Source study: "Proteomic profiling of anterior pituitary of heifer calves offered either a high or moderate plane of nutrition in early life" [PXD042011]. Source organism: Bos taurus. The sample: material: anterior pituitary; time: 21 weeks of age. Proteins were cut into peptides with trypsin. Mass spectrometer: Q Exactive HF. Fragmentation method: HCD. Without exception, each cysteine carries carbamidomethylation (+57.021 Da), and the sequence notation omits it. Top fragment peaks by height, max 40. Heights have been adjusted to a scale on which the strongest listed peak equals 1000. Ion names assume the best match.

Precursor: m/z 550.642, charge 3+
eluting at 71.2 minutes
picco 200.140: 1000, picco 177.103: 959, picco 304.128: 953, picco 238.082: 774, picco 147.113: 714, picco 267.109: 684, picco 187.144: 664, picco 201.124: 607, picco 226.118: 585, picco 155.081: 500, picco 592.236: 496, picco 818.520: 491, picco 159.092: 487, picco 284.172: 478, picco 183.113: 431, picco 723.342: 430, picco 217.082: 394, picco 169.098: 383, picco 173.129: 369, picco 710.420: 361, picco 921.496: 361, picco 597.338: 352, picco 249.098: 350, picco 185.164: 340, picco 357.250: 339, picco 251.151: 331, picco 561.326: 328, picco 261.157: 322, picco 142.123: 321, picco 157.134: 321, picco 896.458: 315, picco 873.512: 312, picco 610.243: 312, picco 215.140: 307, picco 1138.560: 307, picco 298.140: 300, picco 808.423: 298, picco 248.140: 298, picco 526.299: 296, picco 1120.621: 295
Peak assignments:
| m/z | ion |
|---|---|
| 147.113 | y1 +K |
| 284.172 | y2 +H |
| 526.299 | y4 +LE |
| 597.338 | y5 +A |
| 710.420 | y6 +L |
| 1120.621 | y10 |
| 215.140 | b2 +LT |
| 187.144 | a2 |
Shortlist:
- LTVDTPAEILALEHK: 99%
Modifications: none
Molecular formula: C74H124N18O24
Calculated mass: 1648.9036 Da
Intensity explained: 19%
Bond coverage: 7 of 14
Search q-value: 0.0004
Species: Bos taurus
Measured neutral mass: 1648.904 Da
Order not fixed by the main ion series: L1-T2, V3-T5, P6-I9, L12-E13